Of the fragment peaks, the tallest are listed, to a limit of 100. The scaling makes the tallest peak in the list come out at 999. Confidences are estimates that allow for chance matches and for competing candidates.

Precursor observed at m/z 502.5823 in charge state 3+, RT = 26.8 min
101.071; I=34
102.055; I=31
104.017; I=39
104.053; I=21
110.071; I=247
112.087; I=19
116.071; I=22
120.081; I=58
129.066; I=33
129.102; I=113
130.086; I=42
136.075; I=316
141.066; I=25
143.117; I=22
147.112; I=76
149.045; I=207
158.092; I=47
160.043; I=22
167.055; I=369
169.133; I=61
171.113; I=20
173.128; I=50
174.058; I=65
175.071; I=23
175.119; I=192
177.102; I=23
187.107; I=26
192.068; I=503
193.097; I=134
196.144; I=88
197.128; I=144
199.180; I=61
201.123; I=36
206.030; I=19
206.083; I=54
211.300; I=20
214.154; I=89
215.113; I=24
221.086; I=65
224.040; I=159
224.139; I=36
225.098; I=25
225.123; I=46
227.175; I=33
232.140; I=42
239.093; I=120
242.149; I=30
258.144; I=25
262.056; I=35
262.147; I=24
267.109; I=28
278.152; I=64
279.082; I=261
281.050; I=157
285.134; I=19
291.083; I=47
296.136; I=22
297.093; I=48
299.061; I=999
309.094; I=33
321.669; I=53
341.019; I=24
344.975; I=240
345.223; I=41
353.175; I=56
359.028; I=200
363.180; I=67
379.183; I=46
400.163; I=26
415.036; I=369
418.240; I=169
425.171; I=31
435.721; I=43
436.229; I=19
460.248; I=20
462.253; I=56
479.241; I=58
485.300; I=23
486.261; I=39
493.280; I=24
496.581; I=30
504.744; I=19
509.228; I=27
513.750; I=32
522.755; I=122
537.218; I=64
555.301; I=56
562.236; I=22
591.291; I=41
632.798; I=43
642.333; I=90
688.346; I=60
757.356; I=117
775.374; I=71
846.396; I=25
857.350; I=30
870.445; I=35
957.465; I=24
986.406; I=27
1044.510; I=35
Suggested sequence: QLGYSSLDSHGVSR
Certainty: 99%
Close rivals: none in contention
Modified residues: none
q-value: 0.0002
Precursor neutral mass: 1504.725 Da
Order not fixed by the main ion series: Q1-L2, G3-Y4, G11-V12
Interpreted peaks:
m/z 175.12: y1
m/z 262.15: y2
m/z 418.24: y4
m/z 555.30: y5
m/z 278.15: y5++
m/z 642.33: y6
m/z 321.67: y6++
m/z 757.36: y7
m/z 379.18: y7++
m/z 870.45: y8
m/z 435.72: y8++
m/z 957.47: y9
m/z 479.24: y9++
m/z 1044.51: y10
m/z 522.76: y10++
m/z 632.80: y12++
m/z 242.15: b2
m/z 158.09: y1-NH3
m/z 513.75: y10-H2O++
m/z 224.14: b2-H2O
m/z 225.12: b2-NH3
m/z 846.40: b8-H2O
m/z 101.07: a1
m/z 214.15: a2
m/z 496.58: precursor-H2O+++
m/z 110.07: immonium H
m/z 112.09: immonium R-NH3
m/z 136.08: immonium Y
Probably co-isolated: HFDHPVSPMDVAR (3+, m/z 503.24): b2 285.13, y3 345.22, b3 400.16, y4 460.25, b4 537.22, y5 591.29, y6 688.35, y7 775.37

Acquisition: Enzyme: trypsin. For these measurements the instrument was Q Exactive HF.